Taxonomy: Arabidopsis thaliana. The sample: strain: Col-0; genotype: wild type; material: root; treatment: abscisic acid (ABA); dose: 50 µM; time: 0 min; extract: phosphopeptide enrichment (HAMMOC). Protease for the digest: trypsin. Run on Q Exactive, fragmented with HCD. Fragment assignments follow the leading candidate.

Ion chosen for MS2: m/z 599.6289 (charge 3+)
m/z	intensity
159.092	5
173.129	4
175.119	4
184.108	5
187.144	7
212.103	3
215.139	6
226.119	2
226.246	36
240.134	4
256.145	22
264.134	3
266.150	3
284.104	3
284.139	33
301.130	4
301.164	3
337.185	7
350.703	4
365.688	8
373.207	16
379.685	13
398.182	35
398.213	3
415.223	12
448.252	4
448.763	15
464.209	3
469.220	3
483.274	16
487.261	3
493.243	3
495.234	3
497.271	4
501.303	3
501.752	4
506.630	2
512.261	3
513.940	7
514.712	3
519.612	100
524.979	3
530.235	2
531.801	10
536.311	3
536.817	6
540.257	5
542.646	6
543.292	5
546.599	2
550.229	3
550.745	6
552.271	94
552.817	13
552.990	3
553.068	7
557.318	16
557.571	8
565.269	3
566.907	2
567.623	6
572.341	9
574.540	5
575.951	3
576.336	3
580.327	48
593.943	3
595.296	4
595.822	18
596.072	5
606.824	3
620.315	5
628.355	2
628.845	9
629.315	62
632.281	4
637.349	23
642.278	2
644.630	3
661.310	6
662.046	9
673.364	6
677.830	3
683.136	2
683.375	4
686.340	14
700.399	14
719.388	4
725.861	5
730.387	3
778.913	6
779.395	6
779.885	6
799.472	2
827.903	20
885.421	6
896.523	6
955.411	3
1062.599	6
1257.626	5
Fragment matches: 373.207 = y3, 501.303 = y4, 572.341 = y5, 700.399 = y6, 350.703 = y6++, 799.472 = y7, 896.523 = y8, 448.763 = y8++, 1257.626 = y11, 629.315 = y11++, 686.340 = y12++, 827.903 = y14++, 552.271 = y14+++, 575.951 = y15+++, 240.134 = b3, 540.257 = b5, 683.375 = y6-NH3, 483.274 = y9-H3PO4++, 1062.599 = y10-H3PO4, 531.801 = y10-H3PO4++, 580.327 = y11-H3PO4++, 620.315 = y11-H2O++, 637.349 = y12-H3PO4++, 677.830 = y12-NH3++, 730.387 = y13-H3PO4++, 778.913 = y14-H3PO4++, 512.261 = a5, 398.182 = int PWN, 469.220 = int APWN, 495.234 = int PWNP, 159.092 = immonium W
ID: AAPWNPPS[+79.9663]PVQAKPEK - 99%
Calculated mass: 1795.8658 Da
Bonds covered: 11 of 15
Residues whose order the peaks leave open: P6-S8, P14-K16